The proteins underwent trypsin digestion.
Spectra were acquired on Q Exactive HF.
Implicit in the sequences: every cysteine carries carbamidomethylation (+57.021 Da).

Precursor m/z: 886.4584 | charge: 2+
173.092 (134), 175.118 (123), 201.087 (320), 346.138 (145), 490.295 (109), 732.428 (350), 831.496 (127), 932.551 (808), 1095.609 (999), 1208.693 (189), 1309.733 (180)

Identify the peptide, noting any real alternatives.
EAFDTLYTVLETLTR (confident)

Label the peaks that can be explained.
{"1095.609": "y9", "932.551": "y8", "732.428": "y6", "201.087": "b2", "1208.693": "y10", "1309.733": "y11", "173.092": "a2", "831.496": "y7", "175.118": "y1", "490.295": "y4"}